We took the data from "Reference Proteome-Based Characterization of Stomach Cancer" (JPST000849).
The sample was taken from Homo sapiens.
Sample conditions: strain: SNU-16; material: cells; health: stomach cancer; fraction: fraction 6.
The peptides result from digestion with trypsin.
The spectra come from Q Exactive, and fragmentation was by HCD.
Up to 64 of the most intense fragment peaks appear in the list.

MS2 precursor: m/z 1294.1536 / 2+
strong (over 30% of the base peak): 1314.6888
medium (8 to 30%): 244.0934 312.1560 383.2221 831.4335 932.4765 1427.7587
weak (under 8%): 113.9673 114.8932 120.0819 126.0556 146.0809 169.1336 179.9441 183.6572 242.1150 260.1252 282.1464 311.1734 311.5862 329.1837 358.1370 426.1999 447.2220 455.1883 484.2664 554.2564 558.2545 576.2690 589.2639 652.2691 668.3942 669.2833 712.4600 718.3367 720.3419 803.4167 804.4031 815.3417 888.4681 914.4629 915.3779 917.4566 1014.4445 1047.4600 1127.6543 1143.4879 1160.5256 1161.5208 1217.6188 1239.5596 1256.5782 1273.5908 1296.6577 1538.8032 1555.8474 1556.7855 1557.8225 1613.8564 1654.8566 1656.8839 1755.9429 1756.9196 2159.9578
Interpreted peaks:
m/z 383.22: y3
m/z 484.27: y4
m/z 668.39: y6
m/z 1217.62: y11
m/z 1314.69: y12
m/z 1427.76: y13
m/z 1555.85: y14
m/z 1755.94: y16
m/z 244.09: b2
m/z 358.14: b3
m/z 455.19: b4
m/z 554.26: b5
m/z 669.28: b6
m/z 1160.53: b10
m/z 1273.59: b11
m/z 1296.66: y12-H2O
m/z 1538.80: y14-NH3
m/z 652.27: b6-NH3
m/z 915.38: b8-H2O
m/z 1014.44: b9-H2O
m/z 1143.49: b10-NH3
m/z 1256.58: b11-NH3
m/z 282.15: int PPS
m/z 311.17: int NPV
m/z 312.16: int PVD
m/z 329.18: int TVQ
m/z 426.20: int NPVD
m/z 576.27: int PVDYT
m/z 1161.52: b10 isotope
Candidate: NENPVDYTVQIPPSTTYAITPMK[+8.0142], 0.99
PTMs: a heavy SILAC label on K23
Molecular formula: C109[13C]6H179N25[15N]2O38S
Calculated monoisotopic mass: 2586.2767 Da
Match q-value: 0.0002
Source protein: Interleukin enhancer-binding factor 3 (ILF3, Q12906)
Location: 349-371
Organism: Homo sapiens
Precursor neutral mass: 2586.293 Da
Order not shown by the fragments: N1-E2, T8-V9, P13-Y17, A18-I19, P21-K23